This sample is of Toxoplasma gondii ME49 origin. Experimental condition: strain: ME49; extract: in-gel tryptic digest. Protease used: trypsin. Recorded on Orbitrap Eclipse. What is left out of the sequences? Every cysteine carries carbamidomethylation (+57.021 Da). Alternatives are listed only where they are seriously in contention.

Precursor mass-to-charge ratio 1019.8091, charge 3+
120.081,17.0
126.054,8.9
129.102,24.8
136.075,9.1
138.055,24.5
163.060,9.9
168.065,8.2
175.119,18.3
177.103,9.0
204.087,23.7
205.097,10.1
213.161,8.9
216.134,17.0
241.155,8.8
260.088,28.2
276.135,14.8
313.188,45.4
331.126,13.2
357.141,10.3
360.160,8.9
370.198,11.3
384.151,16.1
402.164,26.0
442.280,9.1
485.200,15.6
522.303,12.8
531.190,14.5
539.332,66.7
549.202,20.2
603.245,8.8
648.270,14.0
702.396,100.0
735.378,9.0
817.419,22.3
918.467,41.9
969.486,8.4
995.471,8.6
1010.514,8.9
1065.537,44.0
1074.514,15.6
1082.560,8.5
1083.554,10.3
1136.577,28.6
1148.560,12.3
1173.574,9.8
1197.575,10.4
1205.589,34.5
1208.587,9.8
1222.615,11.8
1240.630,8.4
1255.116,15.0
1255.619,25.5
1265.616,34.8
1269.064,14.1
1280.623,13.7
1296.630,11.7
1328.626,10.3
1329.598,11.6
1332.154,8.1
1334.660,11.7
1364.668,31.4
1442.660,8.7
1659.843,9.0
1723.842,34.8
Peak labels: 175.119: y1 | 442.280: y4 | 539.332: y5 | 702.396: y6 | 817.419: y7 | 918.467: y8 | 1065.537: y9 | 1136.577: y10 | 1265.616: y11 | 1364.668: y12 | 1723.842: y15 | 1148.560: y20++ | 1205.589: y21++ | 1255.116: y22++ | 1328.626: y23++ | 260.088: b3 | 331.126: b4 | 402.164: b5 | 549.202: b6 | 648.270: b7 | 522.303: y5-NH3 | 1074.514: y19-NH3++ | 1296.630: y23-CH4SO++ | 384.151: b5-H2O | 485.200: b6-CH4SO | 531.190: b6-H2O | 216.134: SK internal | 313.188: PSK internal | 360.160: PM(+31.99)V internal | 120.081: immonium F | 136.075: immonium Y | 1255.619: y22++ iso1
Rank 1: SGDAAM(+15.99)VNMEPSKPM(+31.99)VVEAFTDYPPLGR (prob. 75%); SGDAAM(+15.99)VNM(+31.99)EPSKPMVVEAFTDYPPLGR (prob. 5%); none of these (prob. 20%)
The fragments leave the site open.
Source protein: Elongation factor 1-alpha (TGME49_286420, A0A125YKL3)
Protein's organism: Toxoplasma gondii